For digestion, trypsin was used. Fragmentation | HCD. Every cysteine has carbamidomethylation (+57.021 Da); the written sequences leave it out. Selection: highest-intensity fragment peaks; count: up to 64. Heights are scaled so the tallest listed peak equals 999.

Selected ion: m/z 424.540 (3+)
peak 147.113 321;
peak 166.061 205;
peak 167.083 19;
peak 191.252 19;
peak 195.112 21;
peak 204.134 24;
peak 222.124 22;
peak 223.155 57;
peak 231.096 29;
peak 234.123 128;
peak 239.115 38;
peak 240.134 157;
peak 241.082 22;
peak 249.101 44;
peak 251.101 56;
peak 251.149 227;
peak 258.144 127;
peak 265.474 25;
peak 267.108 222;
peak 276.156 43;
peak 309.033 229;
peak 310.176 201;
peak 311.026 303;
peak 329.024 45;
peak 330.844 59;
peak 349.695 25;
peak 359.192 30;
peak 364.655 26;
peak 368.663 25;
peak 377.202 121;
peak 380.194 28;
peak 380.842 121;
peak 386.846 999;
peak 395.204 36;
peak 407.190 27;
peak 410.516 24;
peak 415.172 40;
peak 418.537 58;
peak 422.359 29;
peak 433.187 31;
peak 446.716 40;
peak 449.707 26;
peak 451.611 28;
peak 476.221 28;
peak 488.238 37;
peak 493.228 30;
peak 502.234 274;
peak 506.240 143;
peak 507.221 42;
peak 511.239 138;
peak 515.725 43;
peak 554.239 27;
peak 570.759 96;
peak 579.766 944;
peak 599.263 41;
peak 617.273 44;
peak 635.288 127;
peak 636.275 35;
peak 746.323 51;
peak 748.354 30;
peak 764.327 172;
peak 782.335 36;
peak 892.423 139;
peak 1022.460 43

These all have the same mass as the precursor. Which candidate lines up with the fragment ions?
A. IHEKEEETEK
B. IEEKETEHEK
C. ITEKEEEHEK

Option: A; peptide: IHEKEEETEK. How many b and y ions match? 12 for A, 3 for B and 3 for C.

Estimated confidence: 99%
Peak assignments:
y1 147.113
a2 223.155
internal-ET 231.096
internal-HE-CO 239.115
b2 251.149
y2-H2O 258.144
internal-HE 267.108
y2 276.156
y3-H2O 359.192
y3 377.202
b3 380.194
y9+++ 386.846
internal-HEK 395.204
precursor-H2O+++ 418.537
y7++ 446.716
y4-H2O 488.238
y8-H2O++ 502.234
y4 506.240
y8++ 511.239
y9-H2O++ 570.759
y9++ 579.766
y5-H2O 617.273
y5 635.288
y6-H2O 746.323
b6-H2O 748.354
y6 764.327
y7 892.423